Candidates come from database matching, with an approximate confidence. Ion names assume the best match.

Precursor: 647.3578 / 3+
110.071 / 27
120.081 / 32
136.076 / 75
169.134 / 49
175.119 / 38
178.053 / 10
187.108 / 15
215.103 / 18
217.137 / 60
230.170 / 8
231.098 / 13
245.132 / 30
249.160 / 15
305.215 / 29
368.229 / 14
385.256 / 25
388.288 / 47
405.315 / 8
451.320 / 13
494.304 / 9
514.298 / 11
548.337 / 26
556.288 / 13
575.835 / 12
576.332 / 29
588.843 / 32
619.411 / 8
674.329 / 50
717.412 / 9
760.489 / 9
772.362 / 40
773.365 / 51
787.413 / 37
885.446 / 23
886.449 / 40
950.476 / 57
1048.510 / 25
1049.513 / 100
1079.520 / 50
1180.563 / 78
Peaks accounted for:
175.119: y1
385.256: y3
514.298: y4
674.329: y5
787.413: y6
950.476: y7
1079.520: y8
1180.563: y9
215.103: b2
760.489: b4
368.229: y3-NH3
187.108: a2
619.411: a3
136.076: immonium Y
305.215: whole tag
Proposed sequence: VDK(+304.21)ITEYLC(+57.02)EPLR
Est. probability: 99%
Other possibilities: nothing close
PTMs: a TMTpro tag on K3 and carbamidomethylation on C9; Formula: C80[13C]7H143N19[15N]2O26S; Precursor mass error: +5.5 ppm; Neutral mass: 1939.052 Da; Residues whose order the peaks leave open: V1-D2, K3-I4, P11-L12

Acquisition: Species in the dataset: Acyrthosiphon pisum and Mus musculus. Experimental condition: material: tissue membrane protein fraction (pooled TMT mix of six tissues); tmt channels: kidney, heart, brain, liver, brown adipose tissue, white adipose tissue (2 replicates each), tissue mixture; extract: SDC-ACE enriched de-palmitoylated peptides; method: TMTpro labelling, high pH RP fractionation, Orbitrap Exploris 480, HCD; fraction: high pH fraction 04. Digestion of the proteins employed trypsin. MS/MS fragmentation: HCD.